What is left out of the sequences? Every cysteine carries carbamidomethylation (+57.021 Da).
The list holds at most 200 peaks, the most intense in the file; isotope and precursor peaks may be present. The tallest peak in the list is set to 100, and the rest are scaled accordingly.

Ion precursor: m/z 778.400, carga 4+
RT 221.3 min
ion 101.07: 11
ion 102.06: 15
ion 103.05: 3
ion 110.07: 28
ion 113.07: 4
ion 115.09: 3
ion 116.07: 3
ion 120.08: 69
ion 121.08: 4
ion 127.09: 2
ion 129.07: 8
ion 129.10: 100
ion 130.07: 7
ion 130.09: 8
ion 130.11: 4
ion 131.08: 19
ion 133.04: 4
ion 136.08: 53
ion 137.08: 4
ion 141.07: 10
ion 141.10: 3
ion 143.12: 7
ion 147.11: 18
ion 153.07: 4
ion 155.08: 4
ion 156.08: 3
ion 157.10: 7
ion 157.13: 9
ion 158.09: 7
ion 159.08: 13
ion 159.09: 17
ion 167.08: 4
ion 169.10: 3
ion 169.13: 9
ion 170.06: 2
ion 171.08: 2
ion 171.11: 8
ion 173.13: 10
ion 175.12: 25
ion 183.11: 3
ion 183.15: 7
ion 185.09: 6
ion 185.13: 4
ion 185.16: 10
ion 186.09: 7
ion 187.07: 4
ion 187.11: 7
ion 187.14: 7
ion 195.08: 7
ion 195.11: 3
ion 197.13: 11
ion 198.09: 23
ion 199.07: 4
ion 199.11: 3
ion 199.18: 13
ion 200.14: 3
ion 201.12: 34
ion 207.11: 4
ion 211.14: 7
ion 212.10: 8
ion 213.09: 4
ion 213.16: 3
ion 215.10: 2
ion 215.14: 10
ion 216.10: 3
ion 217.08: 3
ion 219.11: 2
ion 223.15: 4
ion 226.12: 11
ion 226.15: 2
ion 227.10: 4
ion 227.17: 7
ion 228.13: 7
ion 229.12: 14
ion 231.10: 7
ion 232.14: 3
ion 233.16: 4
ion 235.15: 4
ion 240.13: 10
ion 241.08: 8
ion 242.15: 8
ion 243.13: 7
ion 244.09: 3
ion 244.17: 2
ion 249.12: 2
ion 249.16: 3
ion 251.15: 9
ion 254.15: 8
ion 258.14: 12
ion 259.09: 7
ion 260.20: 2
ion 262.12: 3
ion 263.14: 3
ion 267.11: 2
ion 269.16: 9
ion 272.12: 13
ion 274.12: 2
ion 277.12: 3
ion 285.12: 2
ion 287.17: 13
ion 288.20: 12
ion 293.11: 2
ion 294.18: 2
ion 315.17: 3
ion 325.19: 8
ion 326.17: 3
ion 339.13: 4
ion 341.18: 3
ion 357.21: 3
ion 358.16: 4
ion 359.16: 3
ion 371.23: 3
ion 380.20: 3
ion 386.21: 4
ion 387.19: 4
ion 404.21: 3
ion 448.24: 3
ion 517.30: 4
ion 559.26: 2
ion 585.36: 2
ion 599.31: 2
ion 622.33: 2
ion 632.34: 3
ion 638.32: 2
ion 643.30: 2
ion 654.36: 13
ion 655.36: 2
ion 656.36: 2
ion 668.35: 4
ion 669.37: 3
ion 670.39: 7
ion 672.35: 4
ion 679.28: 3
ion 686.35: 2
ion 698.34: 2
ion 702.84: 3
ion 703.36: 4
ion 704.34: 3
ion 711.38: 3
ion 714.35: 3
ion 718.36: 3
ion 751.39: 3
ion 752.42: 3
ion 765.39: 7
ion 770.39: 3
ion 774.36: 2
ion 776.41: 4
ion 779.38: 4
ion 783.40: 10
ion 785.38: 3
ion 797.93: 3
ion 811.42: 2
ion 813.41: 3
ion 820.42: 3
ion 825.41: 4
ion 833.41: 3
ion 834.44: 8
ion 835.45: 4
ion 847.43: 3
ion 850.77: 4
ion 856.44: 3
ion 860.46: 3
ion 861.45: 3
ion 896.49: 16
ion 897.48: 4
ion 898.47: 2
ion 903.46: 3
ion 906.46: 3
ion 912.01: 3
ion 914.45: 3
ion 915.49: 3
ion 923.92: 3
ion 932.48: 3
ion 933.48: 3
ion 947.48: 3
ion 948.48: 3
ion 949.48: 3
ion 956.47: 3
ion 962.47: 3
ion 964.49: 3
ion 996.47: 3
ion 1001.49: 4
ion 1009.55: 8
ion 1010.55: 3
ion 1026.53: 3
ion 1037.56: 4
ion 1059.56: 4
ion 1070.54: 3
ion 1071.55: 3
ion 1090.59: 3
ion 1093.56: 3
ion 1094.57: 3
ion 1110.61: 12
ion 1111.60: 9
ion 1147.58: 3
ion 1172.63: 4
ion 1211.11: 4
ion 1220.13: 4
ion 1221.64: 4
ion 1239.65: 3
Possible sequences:
- ASGVDIEEETEKN[Deamidated]LEKVQTIIEHLQEK (0.60)
- ASGVDIEEETEKNLEKVQ[Deamidated]TIIEHLQEK (0.25)
Protein match: NFX1-type zinc finger-containing protein 1 (ZNFX1, Q9P2E3)
Precursor neutral mass: 3109.571 Da
Fragment ions (first sequence):
| m/z | ion |
|---|---|
| 147.11 | y1 |
| 404.21 | y3 |
| 517.30 | y4 |
| 654.36 | y5 |
| 783.40 | y6 |
| 896.49 | y7 |
| 1009.55 | y8 |
| 1110.61 | y9 |
| 669.37 | y11^2 |
| 912.01 | y15^2 |
| 1220.13 | y20^2 |
| 159.08 | b2 |
| 216.10 | b3 |
| 315.17 | b4 |
| 129.10 | y1-H2O |
| 130.09 | y1-NH3 |
| 258.14 | y2-H2O |
| 386.21 | y3-H2O |
| 387.19 | y3-NH3 |
| 765.39 | y6-H2O |
| 1221.64 | y10-NH3 |
| 141.07 | b2-H2O |
| 198.09 | b3-H2O |
| 131.08 | a2 |
| 287.17 | a4 |
| 272.12 | int. GVD |
| 357.21 | int. KN[Deamidated]L |
| 358.16 | int. DIE |
| 359.16 | int. SGVD |
| 380.20 | int. IEH |
| 101.07 | immonium Q |
| 102.06 | immonium E |
| 110.07 | immonium H |
| 130.11 | y1-H2O isotope |
| 655.36 | y5 isotope |
| 1010.55 | y8 isotope |

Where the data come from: The biological source of the sample is Homo sapiens. Experimental condition: material: primary fibroblasts; treatment: interleukin 1-beta; extract: cytoplasmic fraction; method: Q Exactive, data-dependent, label-free. Digested with trypsin. Which fragmentation method? HCD.